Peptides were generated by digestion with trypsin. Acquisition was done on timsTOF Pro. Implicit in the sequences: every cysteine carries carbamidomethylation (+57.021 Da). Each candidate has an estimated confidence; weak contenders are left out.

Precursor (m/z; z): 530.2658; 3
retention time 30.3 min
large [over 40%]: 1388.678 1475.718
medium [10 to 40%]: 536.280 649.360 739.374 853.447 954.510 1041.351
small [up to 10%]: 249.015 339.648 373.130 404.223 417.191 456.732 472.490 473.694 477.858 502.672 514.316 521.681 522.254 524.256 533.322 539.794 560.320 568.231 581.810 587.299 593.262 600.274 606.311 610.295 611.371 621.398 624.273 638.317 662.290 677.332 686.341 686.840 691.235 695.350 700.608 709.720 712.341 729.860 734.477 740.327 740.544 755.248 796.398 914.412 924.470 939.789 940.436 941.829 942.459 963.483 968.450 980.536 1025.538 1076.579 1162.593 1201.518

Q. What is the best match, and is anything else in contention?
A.
  ISPEHATGFIDFVR	99%

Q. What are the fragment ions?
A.
- 404.223: y3-NH3
- 536.280: y4
- 581.810: y10²⁺
- 593.262: int. PEHATG
- 649.360: y5
- 686.341: y12-NH3²⁺
- 729.860: y13-NH3²⁺
- 853.447: y7
- 940.436: b9
- 954.510: y8
- 1025.538: y9
- 1162.593: y10
- 1388.678: y12
- 1475.718: y13

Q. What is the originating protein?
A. Importin N-terminal domain-containing protein (PDIGIT_LOCUS789, A0A9W4U3N3), residues 468 to 481.

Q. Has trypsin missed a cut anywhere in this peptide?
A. No missed cleavages.

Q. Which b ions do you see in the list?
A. b9.

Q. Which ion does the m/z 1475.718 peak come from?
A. The ion y13 accounts for m/z 1475.718: the last 13 residues (SPEHATGFIDFVR), charge 1+.